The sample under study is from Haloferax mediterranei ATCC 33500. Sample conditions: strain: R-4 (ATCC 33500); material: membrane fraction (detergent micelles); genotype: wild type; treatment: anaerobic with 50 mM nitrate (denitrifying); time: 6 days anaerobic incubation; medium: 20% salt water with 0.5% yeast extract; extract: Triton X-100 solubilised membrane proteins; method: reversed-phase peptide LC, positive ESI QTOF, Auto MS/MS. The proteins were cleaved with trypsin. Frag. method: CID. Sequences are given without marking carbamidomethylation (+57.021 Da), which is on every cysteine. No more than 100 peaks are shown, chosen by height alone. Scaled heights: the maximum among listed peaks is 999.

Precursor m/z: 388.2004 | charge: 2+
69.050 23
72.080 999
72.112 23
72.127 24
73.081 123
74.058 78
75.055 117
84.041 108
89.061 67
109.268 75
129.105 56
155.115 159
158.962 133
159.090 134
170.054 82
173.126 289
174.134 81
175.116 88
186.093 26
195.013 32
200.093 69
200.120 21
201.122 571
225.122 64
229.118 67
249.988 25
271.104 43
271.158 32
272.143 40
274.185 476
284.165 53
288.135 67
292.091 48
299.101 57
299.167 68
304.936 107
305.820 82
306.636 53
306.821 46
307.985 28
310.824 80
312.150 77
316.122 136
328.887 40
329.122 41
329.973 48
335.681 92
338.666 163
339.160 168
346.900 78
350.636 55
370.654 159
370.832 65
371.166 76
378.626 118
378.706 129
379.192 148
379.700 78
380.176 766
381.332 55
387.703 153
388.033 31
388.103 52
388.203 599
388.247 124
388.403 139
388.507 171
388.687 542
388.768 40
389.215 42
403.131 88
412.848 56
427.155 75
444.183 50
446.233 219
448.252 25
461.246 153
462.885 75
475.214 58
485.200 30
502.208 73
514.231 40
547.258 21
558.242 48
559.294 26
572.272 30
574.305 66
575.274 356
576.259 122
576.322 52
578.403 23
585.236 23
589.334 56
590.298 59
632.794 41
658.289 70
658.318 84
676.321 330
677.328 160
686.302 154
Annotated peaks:
175.116 y1
274.185 y2
446.233 y4
575.274 y5
676.321 y6
338.666 y6++
201.122 b2
502.208 b5
312.150 b3-H2O
173.126 a2
379.192 p-H2O++
72.080 imm(V)
74.058 imm(T)
677.328 y6 iso1
Candidates:
  VTEGDVR: fairly high
PTMs: none
Monoisotopic mass: 774.3872 Da
Mass error: -1.2 ppm
Backbone bonds with an ion: 5 of 6
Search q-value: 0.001
Protein: 2-oxo acid dehydrogenase subunit E2 (pdhC, I3R8Q8)
Residues: 142-148
Taxon: Haloferax mediterranei